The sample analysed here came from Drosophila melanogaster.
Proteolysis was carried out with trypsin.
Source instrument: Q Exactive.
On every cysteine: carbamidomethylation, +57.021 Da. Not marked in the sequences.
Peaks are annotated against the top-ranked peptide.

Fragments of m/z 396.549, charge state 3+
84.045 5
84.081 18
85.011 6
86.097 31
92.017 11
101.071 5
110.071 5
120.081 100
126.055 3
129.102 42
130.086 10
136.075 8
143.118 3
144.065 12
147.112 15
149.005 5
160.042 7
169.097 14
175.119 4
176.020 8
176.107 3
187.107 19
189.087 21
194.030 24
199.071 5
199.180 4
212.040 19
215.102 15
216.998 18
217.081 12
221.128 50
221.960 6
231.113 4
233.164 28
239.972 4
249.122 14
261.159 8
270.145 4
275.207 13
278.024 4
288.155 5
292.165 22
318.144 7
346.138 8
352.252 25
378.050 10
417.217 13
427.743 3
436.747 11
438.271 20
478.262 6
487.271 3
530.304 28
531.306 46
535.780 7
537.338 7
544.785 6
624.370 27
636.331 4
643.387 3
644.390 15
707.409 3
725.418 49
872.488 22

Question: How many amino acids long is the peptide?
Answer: Peptide length = 10 residues.

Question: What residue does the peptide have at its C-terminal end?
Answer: K, lysine.

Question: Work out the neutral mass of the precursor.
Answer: The m/z less the proton mass (1.00728), all multiplied by 3, is 1186.625 Da.

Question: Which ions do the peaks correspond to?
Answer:
- 147.11: y1
- 275.21: y2
- 438.27: y3
- 537.34: y4
- 624.37: y5
- 725.42: y6
- 872.49: y7
- 436.75: y7²⁺
- 487.27: y8²⁺
- 544.79: y9²⁺
- 215.10: b2
- 129.10: y1-H2O
- 130.09: y1-NH3
- 707.41: y6-H2O
- 427.74: y7-H2O²⁺
- 478.26: y8-H2O²⁺
- 535.78: y9-H2O²⁺
- 187.11: a2
- 288.16: a3
- 84.08: imm. K-NH3
- 120.08: imm. F
- 136.08: imm. Y

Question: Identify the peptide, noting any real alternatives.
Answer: VDTFTSVYKK
Match probability: 99%

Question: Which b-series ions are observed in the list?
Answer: b2.

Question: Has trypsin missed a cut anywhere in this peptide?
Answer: Missed sites: 1, after K9.